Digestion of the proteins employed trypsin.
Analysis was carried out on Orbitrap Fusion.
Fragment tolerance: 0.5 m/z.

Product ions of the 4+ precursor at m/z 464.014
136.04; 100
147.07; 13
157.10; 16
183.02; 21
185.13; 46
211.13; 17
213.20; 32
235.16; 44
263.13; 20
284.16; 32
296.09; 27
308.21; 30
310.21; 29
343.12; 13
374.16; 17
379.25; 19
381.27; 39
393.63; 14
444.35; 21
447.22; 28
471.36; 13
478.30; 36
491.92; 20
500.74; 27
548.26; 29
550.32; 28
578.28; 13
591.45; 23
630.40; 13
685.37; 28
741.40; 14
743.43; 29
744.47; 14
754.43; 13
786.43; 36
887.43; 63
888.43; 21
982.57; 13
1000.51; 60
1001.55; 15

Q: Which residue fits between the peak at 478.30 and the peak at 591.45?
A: The interval measures 113.15 and matches leucine or isoleucine (L/I), residue mass 113.08.

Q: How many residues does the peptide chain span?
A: 16 residues long.

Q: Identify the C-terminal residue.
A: Lysine [K].

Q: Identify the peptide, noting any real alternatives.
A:
1. LVAPPLYVLTTHTHYK [confident, 99%]

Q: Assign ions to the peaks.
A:
m/z 136.04: immonium Y
m/z 887.43: y7
m/z 1000.51: y8
m/z 185.13: a2
m/z 381.27: b4
m/z 478.30: b5
m/z 786.43: y6
m/z 213.20: b2
m/z 284.16: b3
m/z 310.21: y2
m/z 548.26: y4
m/z 447.22: y3
m/z 550.32: y9++
m/z 685.37: y5
m/z 500.74: y8++
m/z 591.45: b6
m/z 444.35: y7++
m/z 888.43: y7 isotope
m/z 491.92: y12+++ or y8-H2O++
m/z 1001.55: y8 isotope
m/z 393.63: y6++
m/z 147.07: y1
m/z 754.43: b7
m/z 982.57: y8-H2O
m/z 343.12: y5++

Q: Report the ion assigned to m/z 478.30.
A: That's b5 at m/z 478.30, in other words the first 5 residues (LVAPP), charge 1+.

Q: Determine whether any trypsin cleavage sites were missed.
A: No, none.